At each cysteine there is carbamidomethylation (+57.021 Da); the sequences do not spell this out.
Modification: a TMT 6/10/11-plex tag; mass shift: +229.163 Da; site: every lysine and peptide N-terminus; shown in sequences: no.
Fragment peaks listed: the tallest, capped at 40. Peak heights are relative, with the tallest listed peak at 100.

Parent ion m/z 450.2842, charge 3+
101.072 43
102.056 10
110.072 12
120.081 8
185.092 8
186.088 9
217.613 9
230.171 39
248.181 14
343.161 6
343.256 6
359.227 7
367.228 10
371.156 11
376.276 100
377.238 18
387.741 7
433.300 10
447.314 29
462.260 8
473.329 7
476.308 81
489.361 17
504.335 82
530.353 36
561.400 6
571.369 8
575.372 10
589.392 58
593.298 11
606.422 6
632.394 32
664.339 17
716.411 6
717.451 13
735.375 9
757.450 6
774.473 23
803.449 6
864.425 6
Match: FVIQGAGAK (very strong, 99%)
Mods: only the fixed ones
Molecular formula: C57[13C]8H107N13[15N]2O15
Precursor error: +2.0 ppm
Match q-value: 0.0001
Neutral mass: 1347.831 Da
Stretches of unproven order: none
What each peak is: 101.07 [Imm-Q], 120.08 [Imm-F], 186.09 [internal QG], 230.17 [cleaved tag], 376.28 [y_1], 377.24 [b_1], 447.31 [y_2], 476.31 [b_2], 504.34 [y_3], 561.40 [a_3], 575.37 [y_4], 589.39 [b_3], 632.39 [y_5], 717.45 [b_4], 757.45 [b_5-NH3], 774.47 [b_5]

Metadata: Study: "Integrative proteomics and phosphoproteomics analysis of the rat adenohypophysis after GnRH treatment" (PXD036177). The biological material was derived from Rattus norvegicus. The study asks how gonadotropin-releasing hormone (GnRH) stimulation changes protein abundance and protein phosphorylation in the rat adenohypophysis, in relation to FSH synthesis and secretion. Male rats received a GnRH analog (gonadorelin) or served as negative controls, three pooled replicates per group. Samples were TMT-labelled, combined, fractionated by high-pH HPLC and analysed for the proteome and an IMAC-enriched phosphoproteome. Sample details: material: adenohypophysis; multiplexed conditions: negative control and GnRH (gonadorelin) treated. The proteins underwent trypsin digestion. Acquisition: HCD on Q Exactive HF.